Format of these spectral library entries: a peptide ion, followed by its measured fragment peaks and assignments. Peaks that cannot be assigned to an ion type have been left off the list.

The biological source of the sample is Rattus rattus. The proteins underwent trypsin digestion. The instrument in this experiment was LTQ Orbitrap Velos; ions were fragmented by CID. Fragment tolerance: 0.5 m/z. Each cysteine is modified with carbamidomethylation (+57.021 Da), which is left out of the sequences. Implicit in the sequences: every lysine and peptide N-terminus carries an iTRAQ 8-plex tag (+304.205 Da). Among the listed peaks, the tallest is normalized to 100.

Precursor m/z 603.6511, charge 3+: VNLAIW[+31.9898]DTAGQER
304.27   20 [y2]
404.36   12 [b1]
432.28   12 [y3]
489.25   89 [y4]
490.42   27 [y4 isotope]
497.98   8 [y8²⁺]
517.46   7 [b6²⁺]
518.35   23 [b2]
545.40   10 [y9-H2O²⁺]
554.44   20 [y9²⁺]
560.29   33 [y5]
561.27   9 [y5 isotope]
625.59   54 [b8²⁺]
631.44   27 [b3]
632.49   7 [b3 isotope]
652.13   100 [b9-H2O²⁺]
661.20   26 [b9²⁺ or y6]
685.44   10 [b4-NH3]
689.60   16 [b10²⁺]
702.50   51 [b4]
753.34   16 [b11²⁺]
758.41   11 [y7-H2O]
776.39   17 [y7]
787.63   6 [a5]
815.55   32 [b5]
816.65   9 [b5 isotope]
818.17   21 [b12²⁺]
976.45   14 [y8-H2O]
994.47   11 [y8]
995.47   7 [y8 isotope]
1089.54   7 [y9-H2O]
1107.53   8 [y9]
Reliability: probable